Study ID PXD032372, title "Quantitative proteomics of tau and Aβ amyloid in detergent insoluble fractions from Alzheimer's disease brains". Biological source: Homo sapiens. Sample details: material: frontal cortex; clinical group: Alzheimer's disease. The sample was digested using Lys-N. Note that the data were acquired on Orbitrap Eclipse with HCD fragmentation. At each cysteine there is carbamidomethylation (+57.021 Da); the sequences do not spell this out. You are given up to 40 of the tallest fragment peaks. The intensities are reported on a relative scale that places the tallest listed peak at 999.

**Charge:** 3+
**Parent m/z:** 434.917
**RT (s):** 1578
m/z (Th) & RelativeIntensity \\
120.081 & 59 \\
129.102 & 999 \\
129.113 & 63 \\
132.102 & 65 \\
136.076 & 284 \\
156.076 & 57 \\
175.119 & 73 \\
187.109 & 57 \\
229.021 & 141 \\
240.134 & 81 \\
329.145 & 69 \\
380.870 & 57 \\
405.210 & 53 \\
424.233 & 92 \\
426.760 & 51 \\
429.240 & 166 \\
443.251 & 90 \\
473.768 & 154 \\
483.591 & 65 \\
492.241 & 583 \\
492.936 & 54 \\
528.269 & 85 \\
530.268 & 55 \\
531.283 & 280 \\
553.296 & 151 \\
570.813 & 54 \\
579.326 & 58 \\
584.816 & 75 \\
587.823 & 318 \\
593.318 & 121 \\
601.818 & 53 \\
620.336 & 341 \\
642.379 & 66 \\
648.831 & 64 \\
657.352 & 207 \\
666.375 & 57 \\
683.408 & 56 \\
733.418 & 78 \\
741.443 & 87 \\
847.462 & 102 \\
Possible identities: {"KLDVNIKSTER": 0.99}
Mods: none
Molecular formula: C55H99N17O19
Calculated monoisotopic mass: 1301.7303 Da
Explained intensity: 47%
Bonds covered: 9 of 10
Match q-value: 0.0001
From protein: Synaptosomal-associated protein 29 (SNAP29, O95721)
Position in protein: 243-253
Stretches of unproven order: T9-E10
Marked peaks:
imm R	129.113
y1	175.119
int DVN	329.145
y3	405.210
y7++	424.233
parent-NH3+++	429.240
y8++	473.768
y4	492.241
y9++	531.283
b5-NH3	553.296
y10++	587.823
y5	620.336
b6-NH3	666.375
b6	683.408
y6	733.418
y7	847.462